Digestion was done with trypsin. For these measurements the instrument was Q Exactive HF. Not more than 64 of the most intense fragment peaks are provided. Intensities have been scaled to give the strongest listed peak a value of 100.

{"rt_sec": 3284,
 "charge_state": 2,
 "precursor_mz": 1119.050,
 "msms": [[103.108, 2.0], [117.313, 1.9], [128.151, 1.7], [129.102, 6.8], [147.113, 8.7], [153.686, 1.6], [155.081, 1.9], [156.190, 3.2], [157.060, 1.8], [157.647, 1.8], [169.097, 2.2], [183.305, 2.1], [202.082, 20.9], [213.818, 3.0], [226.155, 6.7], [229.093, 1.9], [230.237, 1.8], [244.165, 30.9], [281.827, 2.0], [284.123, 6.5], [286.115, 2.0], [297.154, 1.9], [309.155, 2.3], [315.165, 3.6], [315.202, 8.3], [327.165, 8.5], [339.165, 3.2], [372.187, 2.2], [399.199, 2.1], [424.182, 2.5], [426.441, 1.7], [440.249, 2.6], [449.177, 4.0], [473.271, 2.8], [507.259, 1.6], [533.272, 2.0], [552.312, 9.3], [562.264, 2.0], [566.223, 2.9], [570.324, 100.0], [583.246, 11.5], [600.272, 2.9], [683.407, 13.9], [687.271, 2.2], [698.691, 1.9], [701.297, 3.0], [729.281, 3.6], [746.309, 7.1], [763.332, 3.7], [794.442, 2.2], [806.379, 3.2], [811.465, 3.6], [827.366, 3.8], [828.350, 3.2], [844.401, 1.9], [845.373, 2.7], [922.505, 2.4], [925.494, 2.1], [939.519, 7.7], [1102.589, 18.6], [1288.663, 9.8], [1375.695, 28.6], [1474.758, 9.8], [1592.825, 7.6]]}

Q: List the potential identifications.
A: SNIGNNYVSWYQQLPGTAPK
Reliability: high, 99%

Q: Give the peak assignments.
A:
ion	m/z
y1	147.113
y2	244.165
y3	315.202
y5	473.271
y6	570.324
y7	683.407
y8	811.465
y9	939.519
y10	1102.589
y11	1288.663
y12	1375.695
y13	1474.758
b2	202.082
b3	315.165
b4	372.187
b6	600.272
b7	763.332
y1-H2O	129.102
y2-H2O	226.155
y6-H2O	552.312
y8-NH3	794.442
y9-NH3	922.505
b3-H2O	297.154
b6-NH3	583.246
b7-NH3	746.309
b8-H2O	844.401
b8-NH3	845.373
int. PG	155.081
int. AP	169.097
int. NN	229.093
int. GNN	286.115
int. PGTA	327.165
int. NIGN	399.199
int. GNNY	449.177
int. YQQL	533.272

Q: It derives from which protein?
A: Immunoglobulin lambda variable 1-51 (IGLV1-51, P01701), residues 46 to 65.

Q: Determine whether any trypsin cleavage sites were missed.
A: The peptide contains none.

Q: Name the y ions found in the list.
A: y1, y2, y3, y5, y6, y7, y8, y9, y10, y11, y12 and y13.

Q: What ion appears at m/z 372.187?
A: That peak, m/z 372.187, is b4: the first 4 residues (SNIG), charge 1+.